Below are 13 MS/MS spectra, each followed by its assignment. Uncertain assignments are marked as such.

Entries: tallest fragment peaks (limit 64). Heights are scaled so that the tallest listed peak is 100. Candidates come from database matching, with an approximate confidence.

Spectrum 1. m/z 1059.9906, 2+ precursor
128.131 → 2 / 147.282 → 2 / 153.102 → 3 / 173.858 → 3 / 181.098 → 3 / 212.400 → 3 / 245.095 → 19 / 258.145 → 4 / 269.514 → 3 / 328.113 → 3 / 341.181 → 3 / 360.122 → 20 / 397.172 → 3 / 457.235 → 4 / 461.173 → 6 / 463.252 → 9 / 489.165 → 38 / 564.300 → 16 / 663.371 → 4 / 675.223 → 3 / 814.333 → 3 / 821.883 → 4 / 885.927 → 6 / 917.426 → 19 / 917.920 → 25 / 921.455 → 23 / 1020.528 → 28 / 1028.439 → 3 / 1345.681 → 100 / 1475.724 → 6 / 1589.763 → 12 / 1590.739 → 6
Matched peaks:
463.252	y4
564.300	y5
663.371	y6
921.455	y8
1020.528	y9
1345.681	y12
1589.763	y14
917.426	y16++
258.145	a3
245.095	internal PM[+15.9949]
360.122	internal PM[+15.9949]D
489.165	internal PM[+15.9949]DE
917.920	y16++ isotope
Best hit: ADVPM[+15.9949]DEPEVVEEVTSTQK - 90%
Theoretical neutral mass: 2117.9674 Da
Share of listed intensity explained: 82%

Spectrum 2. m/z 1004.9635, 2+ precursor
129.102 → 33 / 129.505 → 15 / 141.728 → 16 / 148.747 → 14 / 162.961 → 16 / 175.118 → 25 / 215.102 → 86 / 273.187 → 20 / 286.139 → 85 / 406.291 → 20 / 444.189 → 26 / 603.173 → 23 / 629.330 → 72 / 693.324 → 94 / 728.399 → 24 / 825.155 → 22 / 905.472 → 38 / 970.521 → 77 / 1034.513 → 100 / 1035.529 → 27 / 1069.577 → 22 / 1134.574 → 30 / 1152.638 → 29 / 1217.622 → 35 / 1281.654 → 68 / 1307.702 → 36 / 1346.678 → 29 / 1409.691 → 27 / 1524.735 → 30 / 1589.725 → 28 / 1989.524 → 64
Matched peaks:
175.118	y1
693.324	y5
905.472	y7
1034.513	y8
215.102	b2
286.139	b3
970.521	y8-CH4SO
Best hit: VDAADQEM[+15.9949]VELVEM[+15.9949]EIR - 90%
Theoretical neutral mass: 2007.9129 Da
Share of listed intensity explained: 41%

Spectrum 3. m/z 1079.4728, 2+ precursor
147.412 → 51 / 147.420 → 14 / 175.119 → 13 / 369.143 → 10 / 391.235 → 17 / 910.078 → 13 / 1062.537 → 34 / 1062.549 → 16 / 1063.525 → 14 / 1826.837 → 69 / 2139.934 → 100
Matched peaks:
175.119	y1
1062.537	y8
1826.837	y14
Best hit: ESDMELFEDNPEEYVRR - 60%; or something else - 40%

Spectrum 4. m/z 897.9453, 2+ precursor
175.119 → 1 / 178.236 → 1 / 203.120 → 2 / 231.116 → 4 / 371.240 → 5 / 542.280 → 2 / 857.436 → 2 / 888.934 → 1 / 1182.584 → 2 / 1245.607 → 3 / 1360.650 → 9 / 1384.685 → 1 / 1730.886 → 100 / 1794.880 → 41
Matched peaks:
175.119	y1
231.116	b2
1245.607	b12
1360.650	b13
371.240	y3-CH4SO
203.120	a2
888.934	p-H2O++
1794.880	p
Best hit: VMVTTGGTNLRDDIM[+15.9949]R - 90%
Theoretical neutral mass: 1793.8764 Da
Share of listed intensity explained: 37%

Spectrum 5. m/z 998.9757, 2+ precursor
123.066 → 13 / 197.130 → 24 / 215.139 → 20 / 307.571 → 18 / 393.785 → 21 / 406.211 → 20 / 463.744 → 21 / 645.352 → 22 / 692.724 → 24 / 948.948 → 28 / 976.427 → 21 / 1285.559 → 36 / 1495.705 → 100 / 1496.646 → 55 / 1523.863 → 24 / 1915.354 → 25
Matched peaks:
406.211	y3
1285.559	y10
1495.705	y12
215.139	b2
197.130	b2-H2O
Best hit: LTASEPLTLEEEYDMQK - 90%
Theoretical neutral mass: 1995.9347 Da
Share of listed intensity explained: 42%

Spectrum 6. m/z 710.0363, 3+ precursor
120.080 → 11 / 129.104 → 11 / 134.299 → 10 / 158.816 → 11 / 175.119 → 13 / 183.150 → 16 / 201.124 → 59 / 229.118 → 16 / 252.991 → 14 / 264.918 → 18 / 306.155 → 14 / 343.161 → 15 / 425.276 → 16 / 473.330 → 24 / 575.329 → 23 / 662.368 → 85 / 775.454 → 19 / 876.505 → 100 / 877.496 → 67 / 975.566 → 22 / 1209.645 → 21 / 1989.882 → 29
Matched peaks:
175.119	y1
575.329	y5
662.368	y6
775.454	y7
876.505	y8
975.566	y9
229.118	b2
343.161	b3
201.124	a2
Best hit: DLNPEDIDQLVTLSGMVIR - 90%
Theoretical neutral mass: 2127.0882 Da
Share of listed intensity explained: 57%

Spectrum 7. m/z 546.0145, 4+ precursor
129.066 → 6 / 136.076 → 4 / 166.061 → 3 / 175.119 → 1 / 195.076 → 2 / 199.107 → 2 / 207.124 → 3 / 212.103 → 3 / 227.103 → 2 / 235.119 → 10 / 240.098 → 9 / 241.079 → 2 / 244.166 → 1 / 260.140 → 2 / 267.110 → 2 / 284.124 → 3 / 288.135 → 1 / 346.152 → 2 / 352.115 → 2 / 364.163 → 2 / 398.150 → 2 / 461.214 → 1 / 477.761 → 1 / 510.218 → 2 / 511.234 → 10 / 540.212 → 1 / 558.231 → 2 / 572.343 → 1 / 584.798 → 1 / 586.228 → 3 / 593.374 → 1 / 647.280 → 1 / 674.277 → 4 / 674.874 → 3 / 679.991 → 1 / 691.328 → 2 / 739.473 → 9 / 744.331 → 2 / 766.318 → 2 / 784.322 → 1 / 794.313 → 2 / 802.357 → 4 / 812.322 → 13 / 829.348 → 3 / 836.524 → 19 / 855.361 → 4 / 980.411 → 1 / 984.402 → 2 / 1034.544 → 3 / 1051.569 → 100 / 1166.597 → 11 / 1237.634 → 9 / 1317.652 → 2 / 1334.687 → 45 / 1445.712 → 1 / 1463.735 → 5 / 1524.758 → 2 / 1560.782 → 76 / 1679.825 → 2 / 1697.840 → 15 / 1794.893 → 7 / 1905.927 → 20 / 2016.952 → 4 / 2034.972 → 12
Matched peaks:
175.119	y1
477.761	y7++
1051.569	y8
1166.597	y9
1237.634	y10
1334.687	y11
1463.735	y12
1560.782	y13
1697.840	y14
1794.893	y15
1034.544	y8-NH3
1317.652	y11-NH3
1445.712	y12-H2O
1679.825	y14-H2O
1905.927	y16-H2O
2034.972	y17-NH3
240.098	b2-H2O
829.348	b7-H2O
199.107	internal EP-CO
207.124	internal PH-CO
227.103	internal EP
235.119	internal PH
284.124	internal PAD
346.152	internal EPH-H2O
364.163	internal EPH
461.214	internal EPHP
510.218	internal PEPAD
Best hit: EQEPHPEPADPVREFFTR - 99%
Theoretical neutral mass: 2180.0287 Da
Share of listed intensity explained: 74%

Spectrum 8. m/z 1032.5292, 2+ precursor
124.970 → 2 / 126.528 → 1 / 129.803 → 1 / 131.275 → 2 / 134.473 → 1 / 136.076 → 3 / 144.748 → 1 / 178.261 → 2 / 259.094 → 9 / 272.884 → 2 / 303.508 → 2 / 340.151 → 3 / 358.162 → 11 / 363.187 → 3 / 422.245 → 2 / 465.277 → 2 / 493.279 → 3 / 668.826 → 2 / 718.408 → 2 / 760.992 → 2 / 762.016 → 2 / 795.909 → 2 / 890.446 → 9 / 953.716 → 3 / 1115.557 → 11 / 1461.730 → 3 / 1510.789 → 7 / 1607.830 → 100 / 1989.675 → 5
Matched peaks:
363.187	y3
890.446	y8
1115.557	y10
1510.789	y14
1607.830	y15
259.094	b2
358.162	b3
795.909	y15-NH3++
340.151	b3-H2O
493.279	internal PPLNA
Best hit: EEVVPPLNAPQPSELTTDK - 90%
Theoretical neutral mass: 2063.0423 Da
Share of listed intensity explained: 80%

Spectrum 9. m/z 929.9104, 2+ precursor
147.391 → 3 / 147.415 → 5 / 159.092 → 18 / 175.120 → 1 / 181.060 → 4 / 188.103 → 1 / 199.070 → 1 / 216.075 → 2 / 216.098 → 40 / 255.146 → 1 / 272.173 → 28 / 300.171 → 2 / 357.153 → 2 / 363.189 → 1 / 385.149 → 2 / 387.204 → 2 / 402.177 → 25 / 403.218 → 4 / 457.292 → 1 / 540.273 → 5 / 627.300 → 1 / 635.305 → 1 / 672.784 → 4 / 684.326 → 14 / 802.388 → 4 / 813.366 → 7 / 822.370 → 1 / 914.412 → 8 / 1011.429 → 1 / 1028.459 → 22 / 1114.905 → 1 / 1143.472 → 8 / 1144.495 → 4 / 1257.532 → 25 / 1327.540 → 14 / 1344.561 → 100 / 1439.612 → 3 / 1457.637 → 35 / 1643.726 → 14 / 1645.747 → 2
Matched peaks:
175.120	y1
272.173	y2
403.218	y3
540.273	y4
627.300	y5
684.326	y6
813.366	y7
914.412	y8
1028.459	y9
1143.472	y10
1257.532	y11
1344.561	y12
672.784	y12++
1457.637	y13
1643.726	y14
822.370	y14++
216.098	b2
402.177	b3
255.146	y2-NH3
1011.429	y9-NH3
1327.540	y12-NH3
199.070	b2-NH3
385.149	b3-NH3
188.103	a2
300.171	internal WI
387.204	internal WIS
159.092	immonium W
Best hit: SQWISNDNTEGSHMPR - 99%
Theoretical neutral mass: 1857.8064 Da
Share of listed intensity explained: 92%

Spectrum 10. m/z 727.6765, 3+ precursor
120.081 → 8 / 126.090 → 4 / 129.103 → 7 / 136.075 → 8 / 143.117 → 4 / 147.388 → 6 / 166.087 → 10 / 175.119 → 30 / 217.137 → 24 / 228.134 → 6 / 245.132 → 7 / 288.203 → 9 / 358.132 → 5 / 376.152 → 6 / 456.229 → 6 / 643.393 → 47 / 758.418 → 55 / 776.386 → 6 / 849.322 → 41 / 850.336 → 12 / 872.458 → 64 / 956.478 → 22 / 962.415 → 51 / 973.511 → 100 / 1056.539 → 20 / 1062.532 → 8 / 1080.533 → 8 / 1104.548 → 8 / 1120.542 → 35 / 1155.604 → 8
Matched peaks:
175.119	y1
288.203	y2
643.393	y6
758.418	y7
872.458	y8
973.511	y9
1120.542	y10
245.132	b2
962.415	b9
956.478	y9-NH3
1056.539	y10-CH4SO
217.137	a2
228.134	internal GGI
376.152	internal LM[+15.9949]D
456.229	internal PMGGI
Best hit: MLM[+15.9949]DPMGGIVM[+15.9949]TNDGNAILR - 45%; or MLMDPM[+15.9949]GGIVM[+15.9949]TNDGNAILR - 45%; or M[+15.9949]LMDPMGGIVM[+15.9949]TNDGNAILR - 10%

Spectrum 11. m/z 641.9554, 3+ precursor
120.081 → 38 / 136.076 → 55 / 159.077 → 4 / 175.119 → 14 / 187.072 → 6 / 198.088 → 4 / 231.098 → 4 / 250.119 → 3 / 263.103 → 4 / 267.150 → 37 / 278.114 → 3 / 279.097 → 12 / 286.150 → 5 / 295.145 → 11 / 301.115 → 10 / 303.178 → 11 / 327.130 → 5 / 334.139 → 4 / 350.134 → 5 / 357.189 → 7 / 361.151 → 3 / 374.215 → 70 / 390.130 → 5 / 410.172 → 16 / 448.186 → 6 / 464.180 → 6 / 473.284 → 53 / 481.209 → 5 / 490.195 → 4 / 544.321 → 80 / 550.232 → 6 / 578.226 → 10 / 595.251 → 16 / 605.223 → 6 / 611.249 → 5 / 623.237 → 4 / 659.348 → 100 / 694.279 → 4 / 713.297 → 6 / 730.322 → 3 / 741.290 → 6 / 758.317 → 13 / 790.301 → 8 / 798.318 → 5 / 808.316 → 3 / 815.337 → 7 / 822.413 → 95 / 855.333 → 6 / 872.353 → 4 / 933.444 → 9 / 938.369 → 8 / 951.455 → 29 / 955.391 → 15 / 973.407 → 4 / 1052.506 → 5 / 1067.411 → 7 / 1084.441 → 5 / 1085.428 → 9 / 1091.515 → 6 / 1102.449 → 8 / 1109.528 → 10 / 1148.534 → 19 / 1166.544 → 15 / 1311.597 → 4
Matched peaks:
175.119	y1
303.178	y2
374.215	y3
473.284	y4
544.321	y5
659.348	y6
822.413	y7
951.455	y8
1052.506	y9
1109.528	y10
1166.544	y11
295.145	b2
410.172	b3
481.209	b4
595.251	b5
758.317	b6
815.337	b7
872.353	b8
973.407	b9
1102.449	b10
286.150	y2-NH3
357.189	y3-NH3
933.444	y8-H2O
1091.515	y10-H2O
1148.534	y11-H2O
1311.597	y12-H2O
578.226	b5-NH3
741.290	b6-NH3
798.318	b7-NH3
855.333	b8-NH3
955.391	b9-H2O
1084.441	b10-H2O
1085.428	b10-NH3
267.150	a2
730.322	a6
159.077	internal GT
187.072	internal DA
231.098	internal TE
250.119	internal NY-CO
263.103	internal FD
278.114	internal NY
279.097	internal YD
301.115	internal DAN
334.139	internal FDA
350.134	internal YDA
448.186	internal FDAN
464.180	internal DANY
120.081	immonium F
136.076	immonium Y
Best hit: FFDANYGGTEYDAVAQR - 99%
Theoretical neutral mass: 1922.8435 Da
Share of listed intensity explained: 92%

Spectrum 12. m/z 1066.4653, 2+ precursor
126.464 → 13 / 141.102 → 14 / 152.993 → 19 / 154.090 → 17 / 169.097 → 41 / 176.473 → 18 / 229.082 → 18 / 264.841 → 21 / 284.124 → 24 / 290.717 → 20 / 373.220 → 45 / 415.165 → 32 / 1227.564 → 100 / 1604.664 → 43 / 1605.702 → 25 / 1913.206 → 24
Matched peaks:
373.220	y3
1227.564	y12
1604.664	y15
284.124	internal DPA
415.165	internal DPAM
Best hit: IDPAMDFDGDDDNGPALPTR - 60%; or something else - 40%

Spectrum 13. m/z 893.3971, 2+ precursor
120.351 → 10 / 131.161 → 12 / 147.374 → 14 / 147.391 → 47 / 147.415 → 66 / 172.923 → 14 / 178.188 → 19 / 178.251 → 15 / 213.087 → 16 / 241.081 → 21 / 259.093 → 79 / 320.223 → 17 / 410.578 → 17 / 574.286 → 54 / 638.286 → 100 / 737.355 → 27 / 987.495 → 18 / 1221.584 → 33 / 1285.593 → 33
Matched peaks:
638.286	y5
737.355	y6
1285.593	y11
259.093	b2
574.286	y5-CH4SO
1221.584	y11-CH4SO
241.081	b2-H2O
Best hit: EELESM[+15.9949]NSLVTENM[+15.9949]K - 90%
Theoretical neutral mass: 1784.7808 Da
Share of listed intensity explained: 57%

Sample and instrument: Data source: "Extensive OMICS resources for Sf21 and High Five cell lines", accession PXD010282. The study's record names Spodoptera frugiperda and Trichoplusia ni. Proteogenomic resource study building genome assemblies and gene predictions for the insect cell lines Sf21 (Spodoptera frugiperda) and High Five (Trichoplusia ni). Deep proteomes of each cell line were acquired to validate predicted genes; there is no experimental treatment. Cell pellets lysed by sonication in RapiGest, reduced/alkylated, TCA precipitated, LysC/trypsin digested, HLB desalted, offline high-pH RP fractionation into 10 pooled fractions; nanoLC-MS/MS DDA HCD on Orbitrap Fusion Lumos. The digestion used trypsin. Charge deconvolution was applied to those fragments whose charge was readable.